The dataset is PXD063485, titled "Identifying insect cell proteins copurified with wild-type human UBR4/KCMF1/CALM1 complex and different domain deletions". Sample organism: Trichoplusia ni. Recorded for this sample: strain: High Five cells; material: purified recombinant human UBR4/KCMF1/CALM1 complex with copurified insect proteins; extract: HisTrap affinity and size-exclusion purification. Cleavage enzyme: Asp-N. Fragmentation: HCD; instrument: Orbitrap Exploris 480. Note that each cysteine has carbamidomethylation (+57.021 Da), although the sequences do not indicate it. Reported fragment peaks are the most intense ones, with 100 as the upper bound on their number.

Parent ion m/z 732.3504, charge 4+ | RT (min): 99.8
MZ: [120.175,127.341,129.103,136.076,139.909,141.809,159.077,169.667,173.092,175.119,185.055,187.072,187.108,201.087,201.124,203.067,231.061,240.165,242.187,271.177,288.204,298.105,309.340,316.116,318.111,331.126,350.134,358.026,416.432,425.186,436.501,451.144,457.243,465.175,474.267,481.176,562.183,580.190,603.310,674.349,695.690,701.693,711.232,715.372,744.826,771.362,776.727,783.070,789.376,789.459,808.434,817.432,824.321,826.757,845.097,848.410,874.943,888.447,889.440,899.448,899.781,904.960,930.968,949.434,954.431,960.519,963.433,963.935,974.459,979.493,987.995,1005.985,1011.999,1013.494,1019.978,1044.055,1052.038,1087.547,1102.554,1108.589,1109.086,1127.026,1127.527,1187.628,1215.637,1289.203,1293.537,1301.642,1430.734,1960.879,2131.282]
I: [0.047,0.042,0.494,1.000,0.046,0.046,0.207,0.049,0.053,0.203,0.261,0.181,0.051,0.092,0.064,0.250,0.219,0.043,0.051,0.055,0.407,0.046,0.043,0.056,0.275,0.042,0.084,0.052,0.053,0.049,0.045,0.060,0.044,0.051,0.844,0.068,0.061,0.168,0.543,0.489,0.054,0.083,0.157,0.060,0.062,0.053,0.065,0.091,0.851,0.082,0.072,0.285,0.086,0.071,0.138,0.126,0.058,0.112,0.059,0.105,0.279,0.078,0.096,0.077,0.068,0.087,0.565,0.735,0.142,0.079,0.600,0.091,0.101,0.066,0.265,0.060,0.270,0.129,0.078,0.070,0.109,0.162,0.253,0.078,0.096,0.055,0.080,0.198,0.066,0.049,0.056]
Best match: DDYGEMIKPEDYRLAEIVDAEGEIR
ID confidence: firm, 99%
Molecular formula: C126H196N32O46S
Explained intensity: 75%
Cleavages seen: 17 of 24
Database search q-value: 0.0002
Protein: Cleavage and polyadenylation specificity factor subunit 2 (LOC113492478, A0A7E5VBS3)
Position in protein: 472-496
Residues whose order the peaks leave open: P9-E10, Y12-E16, G22-E23
Assigned peaks:
mz,ion
175.119,y1
288.204,y2
474.267,y4
603.310,y5
674.349,y6
789.376,y7
888.447,y8
817.432,y14(2+)
874.943,y15(2+)
987.995,y17(2+)
1052.038,y18(2+)
701.693,y18(3+)
1108.589,y19(2+)
783.070,y20(3+)
845.097,y22(3+)
899.448,y23(3+)
231.061,b2
451.144,b4
580.190,b5
711.232,b6
824.321,b7
1293.537,b11
963.433,b16(2+)
1019.978,b17(2+)
1127.026,b19(2+)
271.177,y2-NH3
457.243,y4-NH3
771.362,y7-H2O
808.434,y14-H2O(2+)
979.493,y17-NH3(2+)
562.183,b5-H2O
954.431,b16-H2O(2+)
203.067,a2
159.077,internal GE-CO
173.092,internal AE-CO
187.072,internal GE
201.087,internal AE
242.187,internal IK
298.105,internal DAE-H2O
316.116,internal DAE
318.111,internal GEM
350.134,internal YGE
481.176,internal YGEM
136.076,immonium Y
899.781,y23(3+) 13C
963.935,b16(2+) 13C
1109.086,y19(2+) 13C
1127.527,b19(2+) 13C